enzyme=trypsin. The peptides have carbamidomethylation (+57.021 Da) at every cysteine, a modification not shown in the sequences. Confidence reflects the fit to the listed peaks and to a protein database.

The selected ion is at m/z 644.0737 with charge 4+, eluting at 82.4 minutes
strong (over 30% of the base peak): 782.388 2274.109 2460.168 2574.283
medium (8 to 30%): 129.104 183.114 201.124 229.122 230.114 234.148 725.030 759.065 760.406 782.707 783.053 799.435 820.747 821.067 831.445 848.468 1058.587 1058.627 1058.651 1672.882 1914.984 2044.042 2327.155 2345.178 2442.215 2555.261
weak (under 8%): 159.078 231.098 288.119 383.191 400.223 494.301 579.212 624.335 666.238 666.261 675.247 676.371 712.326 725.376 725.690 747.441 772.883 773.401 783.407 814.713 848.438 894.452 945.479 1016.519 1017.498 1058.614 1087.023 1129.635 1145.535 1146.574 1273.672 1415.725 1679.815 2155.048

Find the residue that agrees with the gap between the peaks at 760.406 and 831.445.
That is a gap of 71.039, so it matches alanine (A) (residue mass 71.037).

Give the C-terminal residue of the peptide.
The residue is lysine (K).

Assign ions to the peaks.
234.148 is y2 +SK, 494.301 is y4 +FI, 760.406 is y6 +HE, 831.445 is y7 +A, 945.479 is y8 +N, 1016.519 is y9 +A, 1273.672 is y11 +KE, 1415.725 is y13 +AA, 772.883 is y14²⁺ +E, 1672.882 is y15 +K, 1914.984 is y17 +EI, 2044.042 is y18 +E, 1087.023 is y19²⁺ +E, 725.030 is y19³⁺, 2274.109 is y20 +T, 2345.178 is y21 +A, 782.388 is y21³⁺, 2460.168 is y22 +D, 820.747 is y22³⁺, 229.122 is b2 +LD, 129.104 is y1-H2O, 2155.048 is y19-H2O, 2327.155 is y21-H2O, 2442.215 is y22-H2O, 383.191 is b4-H2O, 201.124 is a2, 231.098 is int TE, 288.119 is int DAT, 400.223 is int KEAA

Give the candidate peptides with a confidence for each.
LDATEEEIKEAAKEANAHEFISK
Confidence: 99%

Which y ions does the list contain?
y2, y4, y6, y7, y8, y9, y11, y13, y14, y15, y17, y18, y19, y20, y21 and y22.

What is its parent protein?
Multidrug resistance protein 2 (D915_007347, A0A4E0RJS6), residues 458 to 480.

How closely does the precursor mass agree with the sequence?
With a calculated m/z of 644.0737, the error comes to 0.0 ppm.

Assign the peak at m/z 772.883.
m/z 772.883: y14²⁺, the last 14 residues (EAAKEANAHEFISK), charge 2+.